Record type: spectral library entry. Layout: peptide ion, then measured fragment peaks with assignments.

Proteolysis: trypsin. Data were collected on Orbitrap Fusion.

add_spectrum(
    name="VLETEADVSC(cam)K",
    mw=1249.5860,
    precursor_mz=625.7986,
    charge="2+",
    mz_values=np.array([155.081,159.076,169.096,169.133,171.076,171.112,173.092,173.128,175.118,180.101,183.113,185.164,187.107,197.128,199.070,200.139,201.123,213.085,213.159,215.139,219.113,228.098,228.133,230.080,243.134,244.166,246.108,247.223,307.142,394.173,471.228,493.250,502.253,576.275,608.279,679.297,742.333,746.299,808.350,820.405,893.390,909.398,941.459,1020.433,1021.500,1038.443]),
    intensity_values=np.array([95,256,57,128,75,54,77,289,322,73,149,999,57,92,74,135,308,242,503,136,88,109,63,387,137,135,77,66,296,504,82,156,107,89,96,437,99,255,124,102,99,484,155,115,310,420]),
    ann=["","","internal VS-H2O","","","","","","","","","a(2)","internal VS","","","","","","b(2)","internal LE-CO","","","","","internal LE","","","","y(2)","y(3)","","y(4)","","y(10)^2+","y(5)","y(6)","","","y(7)","","","y(8)","","y(9)-H2O","","y(9)"]
)
Posterior probability: 0.99

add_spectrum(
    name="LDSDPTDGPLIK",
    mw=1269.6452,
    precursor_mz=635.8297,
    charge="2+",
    mz_values=np.array([155.081,157.060,157.133,159.077,166.060,169.133,171.113,173.091,173.129,175.119,183.113,185.055,185.092,185.129,185.165,201.123,201.138,203.066,211.144,214.118,215.139,228.098,228.134,229.117,235.110,239.113,244.165,251.150,260.197,261.159,268.166,300.082,314.135,316.149,375.222,376.184,383.190,407.702,413.163,420.744,470.332,527.354,553.296,570.282,572.335,578.273,594.277,642.386,677.337,694.375,743.430,746.789,814.402,840.476,915.446,1018.566,1042.539,1148.614,1157.560]),
    intensity_values=np.array([44,46,231,40,64,52,79,51,58,220,243,47,47,61,38,527,39,47,37,39,82,47,51,703,48,56,45,56,260,53,87,72,47,61,66,362,52,85,157,205,77,628,65,58,67,338,58,145,317,62,182,100,226,999,97,171,219,68,182]),
    ann=["internal GP","","","","","","","","","","","internal DS-H2O","","","","a(2)","","internal DS","internal PL","","","","","b(2)","","","","","y(2)","","internal GPL","","internal DPT","b(3)","","","internal DGPL","","b(4)-H2O","y(8)^2+","y(4)","y(5)","","y(11)-H2O^2+","","","","y(6)","","","y(7)","","","y(8)","","","y(10)","","y(11)"]
)
Posterior probability: 0.99

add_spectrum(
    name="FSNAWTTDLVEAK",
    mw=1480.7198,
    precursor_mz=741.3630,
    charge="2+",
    mz_values=np.array([102.055,103.054,110.071,115.086,120.080,129.102,130.065,130.086,136.075,141.101,147.112,155.081,158.092,159.091,169.096,173.127,175.118,183.149,185.163,186.086,199.179,200.138,201.122,202.082,207.112,211.142,218.149,229.118,235.106,263.101,265.116,273.117,283.142,288.134,293.111,318.130,329.179,331.138,347.192,349.149,392.192,420.184,429.905,431.209,446.256,559.341,561.242,602.193,674.371,775.414,787.464,876.463,878.448,880.406,916.486,1046.526,1062.545,1132.560,1133.572]),
    intensity_values=np.array([38,42,44,30,999,151,116,43,309,32,128,32,92,183,50,33,146,44,40,52,34,45,51,54,157,40,160,33,371,42,61,147,32,45,64,39,110,56,203,205,57,63,32,36,107,106,62,36,141,148,43,338,35,35,48,49,307,37,113]),
    ann=["immonium E","","","","immonium F","y(1)-H2O","","y(1)-NH3","","","y(1)","","internal NA-CO","immonium W","","","","","","internal NA","","y(2)-H2O","y(2)-NH3","internal SN","a(2)","","y(2)","internal DL","b(2)","","","internal SNA","","internal WT","","internal TTD","y(3)-H2O","b(3)-H2O","y(3)","b(3)","a(4)","b(4)","","internal TTDL","y(4)","y(5)","","","y(6)","y(7)","","y(8)","","","","","y(9)","","y(10)"]
)
Posterior probability: 0.99